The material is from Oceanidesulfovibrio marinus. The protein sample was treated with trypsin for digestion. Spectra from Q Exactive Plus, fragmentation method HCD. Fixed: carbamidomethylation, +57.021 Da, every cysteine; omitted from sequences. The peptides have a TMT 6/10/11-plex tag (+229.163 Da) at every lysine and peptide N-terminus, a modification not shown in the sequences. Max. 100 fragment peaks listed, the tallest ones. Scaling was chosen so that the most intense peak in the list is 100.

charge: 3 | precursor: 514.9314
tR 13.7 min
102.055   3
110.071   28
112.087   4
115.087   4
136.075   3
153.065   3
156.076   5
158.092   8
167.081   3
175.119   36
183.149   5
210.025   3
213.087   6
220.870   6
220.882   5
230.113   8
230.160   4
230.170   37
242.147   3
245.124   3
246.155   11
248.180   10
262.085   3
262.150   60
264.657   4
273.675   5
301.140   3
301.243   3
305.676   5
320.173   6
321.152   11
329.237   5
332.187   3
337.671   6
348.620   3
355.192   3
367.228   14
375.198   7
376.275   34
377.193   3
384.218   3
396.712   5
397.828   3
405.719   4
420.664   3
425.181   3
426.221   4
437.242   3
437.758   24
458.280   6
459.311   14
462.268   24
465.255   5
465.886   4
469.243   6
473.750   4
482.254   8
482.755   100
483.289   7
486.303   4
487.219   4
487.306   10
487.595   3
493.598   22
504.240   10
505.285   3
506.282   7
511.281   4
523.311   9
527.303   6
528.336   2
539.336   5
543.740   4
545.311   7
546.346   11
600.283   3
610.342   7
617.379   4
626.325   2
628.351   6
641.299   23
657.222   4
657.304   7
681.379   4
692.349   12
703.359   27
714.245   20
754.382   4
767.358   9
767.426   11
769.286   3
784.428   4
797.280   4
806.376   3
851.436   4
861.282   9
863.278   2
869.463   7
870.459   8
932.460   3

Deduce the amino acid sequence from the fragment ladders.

The 3+ precursor at m/z 514.9314 corresponds to a neutral mass of 1541.772 Da.

y ladder from the C-terminus, baseline water + proton = 19.018:
y1 175.119: +156.101 = R
y3 375.198: +200.079 = maybe A + E; order not shown
y4 504.240: +129.042 = E
y5 641.299: +137.059 = H
y6 754.382: +113.083 = L/I
y7 851.436: +97.054 = P
Going from the last y ion to the whole peptide (MH+): 691.34 = residues left unassigned

Here is the b series, read from the N-terminus and starting from a proton (1.007):
b1 329.237: +328.230 = V with the terminal +229.16
b2 458.280: +129.043 = E
b3 545.311: +87.031 = S
b4 692.349: +147.038 = M(+15.99)

The steps fix VESM(+15.99)PLHE<200.079>R, where a mass stands for residues that they leave open. Read L as L or I.

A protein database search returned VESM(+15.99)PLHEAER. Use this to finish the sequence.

- AE: calculated 200.080, observed 200.079
The peptide's calculated mass is 1541.771 Da.

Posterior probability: 99%
Fragment annotation:
- imm. E, 102.055
- imm. H, 110.071
- imm. R-NH3, 112.087
- y1-NH3, 158.092
- y1, 175.119
- cleaved tag, 230.170
- a1, 301.243
- y5 2+, 321.152
- b1, 329.237
- y3, 375.198
- y7 2+, 426.221
- b2, 458.280
- parent-CH4SO 3+, 493.598
- y4, 504.240
- b3-H2O, 527.303
- b3, 545.311
- b4-CH4SO, 628.351
- y5, 641.299
- b4, 692.349
- y6, 754.382
- y7, 851.436